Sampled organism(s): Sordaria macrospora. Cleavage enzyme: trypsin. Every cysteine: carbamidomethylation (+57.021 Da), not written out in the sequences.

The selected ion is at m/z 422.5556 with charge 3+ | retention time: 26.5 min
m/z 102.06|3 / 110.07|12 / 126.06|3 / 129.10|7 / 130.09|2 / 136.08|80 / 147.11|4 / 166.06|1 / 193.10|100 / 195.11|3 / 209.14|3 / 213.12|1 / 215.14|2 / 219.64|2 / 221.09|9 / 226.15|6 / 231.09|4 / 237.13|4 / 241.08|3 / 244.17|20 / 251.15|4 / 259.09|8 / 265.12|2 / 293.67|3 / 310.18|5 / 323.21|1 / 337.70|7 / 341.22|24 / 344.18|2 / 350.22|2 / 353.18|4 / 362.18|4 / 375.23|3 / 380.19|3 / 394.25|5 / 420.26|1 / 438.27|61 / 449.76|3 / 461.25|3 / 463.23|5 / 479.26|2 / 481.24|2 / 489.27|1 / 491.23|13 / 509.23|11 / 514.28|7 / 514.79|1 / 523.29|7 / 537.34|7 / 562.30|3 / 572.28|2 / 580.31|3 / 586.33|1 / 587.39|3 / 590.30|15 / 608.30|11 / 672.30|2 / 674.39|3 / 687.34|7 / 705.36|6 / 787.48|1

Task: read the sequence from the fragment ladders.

The precursor appears at m/z 422.5556 with charge 3+; its neutral mass is 1264.645 Da.

From the C-terminus, the y series, with water plus one proton (19.018) as its origin:
y1 147.11: +128.09 = K
y2 244.17: +97.06 = P
y3 341.22: +97.05 = P
y4 438.27: +97.05 = P
y5 537.34: +99.07 = V
y6 674.39: +137.05 = H
y7 787.48: +113.09 = L/I
Gap from the last y ion to MH+: 478.17 = a gap (residues unknown)

Together the steps give [gap 478.17]LHVPPPK, with each open stretch written as its mass. Leu and Ile weigh the same, so both are written L.

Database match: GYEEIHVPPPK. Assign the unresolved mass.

GYEE accounts for the 478.17 gap (calc. 478.170).
The whole peptide comes to 1264.645 Da, against 1264.645 measured.

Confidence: very strong, 99%
Fragment annotation: 147.11 = y1 +K; 244.17 = y2 +P; 341.22 = y3 +P; 438.27 = y4 +P; 219.64 = y4(2+); 537.34 = y5 +V; 674.39 = y6 +H; 337.70 = y6(2+); 787.48 = y7 +I; 394.25 = y7(2+); 523.29 = y9(2+) +EE; 221.09 = b2 +GY; 463.23 = b8(2+); 129.10 = y1-H2O; 130.09 = y1-NH3; 226.15 = y2-H2O; 323.21 = y3-H2O; 420.26 = y4-H2O; 449.76 = y8-H2O(2+); 514.28 = y9-H2O(2+); 193.10 = a2; 195.11 = PP internal; 209.14 = HV-CO internal; 231.09 = EE-CO internal; 237.13 = HV internal; 241.08 = EE-H2O internal; 251.15 = IH internal; 259.09 = EE internal; 350.22 = IHV internal; 362.18 = EIH-H2O internal; 380.19 = EIH internal; 479.26 = EIHV internal; 509.23 = EEIH internal; 102.06 = Imm-E; 110.07 = Imm-H; 136.08 = Imm-Y